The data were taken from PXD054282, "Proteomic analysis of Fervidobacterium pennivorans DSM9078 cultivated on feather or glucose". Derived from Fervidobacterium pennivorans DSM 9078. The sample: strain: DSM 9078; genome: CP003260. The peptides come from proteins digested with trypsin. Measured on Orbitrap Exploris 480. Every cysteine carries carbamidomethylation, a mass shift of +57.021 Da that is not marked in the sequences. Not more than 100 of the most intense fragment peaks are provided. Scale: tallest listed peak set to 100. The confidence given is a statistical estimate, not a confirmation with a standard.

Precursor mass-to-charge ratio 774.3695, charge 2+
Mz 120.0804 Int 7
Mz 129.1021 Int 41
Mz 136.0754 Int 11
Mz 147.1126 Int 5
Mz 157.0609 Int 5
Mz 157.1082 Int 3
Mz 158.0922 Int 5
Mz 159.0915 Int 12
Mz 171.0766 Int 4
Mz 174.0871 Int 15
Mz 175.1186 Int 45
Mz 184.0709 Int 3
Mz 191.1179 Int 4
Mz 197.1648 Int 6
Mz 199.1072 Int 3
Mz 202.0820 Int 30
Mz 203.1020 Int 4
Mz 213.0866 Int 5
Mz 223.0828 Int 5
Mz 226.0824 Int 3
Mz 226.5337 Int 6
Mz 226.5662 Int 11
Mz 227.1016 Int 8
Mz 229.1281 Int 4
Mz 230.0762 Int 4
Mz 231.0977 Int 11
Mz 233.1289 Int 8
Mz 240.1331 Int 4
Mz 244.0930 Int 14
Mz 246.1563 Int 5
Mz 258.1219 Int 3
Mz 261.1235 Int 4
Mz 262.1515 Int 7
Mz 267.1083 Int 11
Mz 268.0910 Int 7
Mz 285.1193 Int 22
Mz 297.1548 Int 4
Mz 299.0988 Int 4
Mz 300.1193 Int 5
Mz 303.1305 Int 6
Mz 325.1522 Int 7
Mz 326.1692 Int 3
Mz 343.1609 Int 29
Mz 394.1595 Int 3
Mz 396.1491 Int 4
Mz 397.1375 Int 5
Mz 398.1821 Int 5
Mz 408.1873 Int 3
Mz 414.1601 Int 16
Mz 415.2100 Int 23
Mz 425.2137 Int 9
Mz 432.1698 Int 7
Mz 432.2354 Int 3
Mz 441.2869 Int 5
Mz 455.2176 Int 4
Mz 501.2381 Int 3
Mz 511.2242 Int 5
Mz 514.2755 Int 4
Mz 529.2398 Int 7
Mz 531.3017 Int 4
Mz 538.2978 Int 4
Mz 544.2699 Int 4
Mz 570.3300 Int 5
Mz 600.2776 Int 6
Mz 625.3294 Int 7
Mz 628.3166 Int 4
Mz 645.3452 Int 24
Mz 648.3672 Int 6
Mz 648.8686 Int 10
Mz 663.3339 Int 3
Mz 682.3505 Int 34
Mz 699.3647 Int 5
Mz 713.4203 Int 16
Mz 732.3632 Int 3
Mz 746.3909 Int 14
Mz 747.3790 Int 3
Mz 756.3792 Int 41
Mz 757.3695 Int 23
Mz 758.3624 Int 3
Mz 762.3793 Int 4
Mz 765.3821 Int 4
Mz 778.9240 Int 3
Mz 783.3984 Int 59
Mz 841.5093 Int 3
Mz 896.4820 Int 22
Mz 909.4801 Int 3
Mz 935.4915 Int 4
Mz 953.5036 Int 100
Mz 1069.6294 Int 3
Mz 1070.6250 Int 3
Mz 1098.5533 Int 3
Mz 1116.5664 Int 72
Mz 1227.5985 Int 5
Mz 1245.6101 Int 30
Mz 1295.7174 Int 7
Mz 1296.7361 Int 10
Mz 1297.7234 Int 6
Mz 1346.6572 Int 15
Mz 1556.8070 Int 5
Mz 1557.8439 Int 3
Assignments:
y1 +R 175.1186
y2 +S 262.1515
y3 +Y 425.2137
y4 +L 538.2978
y5 +S 625.3294
y6 +G 682.3505
y7 +T 783.3984
y8 +L 896.4820
y9 +G 953.5036
y10 +Y 1116.5664
y11 +E 1245.6101
y12 +T 1346.6572
b2 +NS 202.0820
b3 +T 303.1305
b4 +E 432.1698
y1-H2O 157.1082
y1-NH3 158.0922
y3-NH3 408.1873
y7-H2O 765.3821
y9-H2O 935.4915
y10-H2O 1098.5533
y11-H2O 1227.5985
b2-H2O 184.0709
b3-H2O 285.1193
b4-H2O 414.1601
a2 174.0871
internal TE-CO 203.1020
internal TE-H2O 213.0866
internal TE 231.0977
internal TEY 394.1595
immonium Y 136.0754
Peptide candidates:
- NSTEYGLTGSLYSR (0.99)
Mods: none; Elemental formula: C66H102N18O25; Theoretical neutral mass: 1546.7264 Da; Mass error: -1.2 ppm; Share of listed intensity explained: 52%; Cleavages seen: 12 of 13; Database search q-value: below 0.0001; Precursor neutral mass: 1546.724 Da; Cleavage: one end was not made by the enzyme